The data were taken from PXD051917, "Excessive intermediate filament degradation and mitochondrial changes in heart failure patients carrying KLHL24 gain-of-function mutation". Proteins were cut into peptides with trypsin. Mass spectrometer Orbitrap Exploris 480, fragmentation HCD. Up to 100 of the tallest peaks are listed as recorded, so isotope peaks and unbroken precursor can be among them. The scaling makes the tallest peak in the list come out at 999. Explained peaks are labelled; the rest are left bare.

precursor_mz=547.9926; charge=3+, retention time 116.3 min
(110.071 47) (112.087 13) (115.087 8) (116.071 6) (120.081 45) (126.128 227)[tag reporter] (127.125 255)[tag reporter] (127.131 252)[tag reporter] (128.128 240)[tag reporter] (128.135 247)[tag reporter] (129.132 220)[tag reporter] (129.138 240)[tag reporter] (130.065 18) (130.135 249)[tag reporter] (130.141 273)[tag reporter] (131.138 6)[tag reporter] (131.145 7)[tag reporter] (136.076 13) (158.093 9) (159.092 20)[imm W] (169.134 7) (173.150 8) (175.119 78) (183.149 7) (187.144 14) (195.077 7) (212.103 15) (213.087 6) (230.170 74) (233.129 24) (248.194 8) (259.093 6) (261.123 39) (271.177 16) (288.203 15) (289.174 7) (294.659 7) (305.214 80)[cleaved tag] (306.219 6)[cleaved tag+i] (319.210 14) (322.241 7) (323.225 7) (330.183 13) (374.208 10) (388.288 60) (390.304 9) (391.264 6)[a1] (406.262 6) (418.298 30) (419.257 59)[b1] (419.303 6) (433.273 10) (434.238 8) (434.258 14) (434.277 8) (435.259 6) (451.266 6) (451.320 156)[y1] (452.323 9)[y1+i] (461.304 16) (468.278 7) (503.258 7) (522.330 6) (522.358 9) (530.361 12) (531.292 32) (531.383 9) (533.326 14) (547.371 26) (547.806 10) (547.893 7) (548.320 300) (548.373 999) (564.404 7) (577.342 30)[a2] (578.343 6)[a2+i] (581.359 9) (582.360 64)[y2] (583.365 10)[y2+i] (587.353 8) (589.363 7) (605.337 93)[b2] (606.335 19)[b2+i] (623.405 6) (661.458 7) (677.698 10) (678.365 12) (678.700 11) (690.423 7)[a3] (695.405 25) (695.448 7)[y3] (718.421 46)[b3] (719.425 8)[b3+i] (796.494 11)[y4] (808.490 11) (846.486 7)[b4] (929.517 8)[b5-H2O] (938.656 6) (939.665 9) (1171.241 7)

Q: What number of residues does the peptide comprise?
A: 8 amino acid residues.

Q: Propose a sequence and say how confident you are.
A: (tmtpro)-NWIQTIMK(tmtpro)
Reliability: 99%

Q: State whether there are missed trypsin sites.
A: Missed cleavages: none.

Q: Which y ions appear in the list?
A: y1, y2, y3 and y4.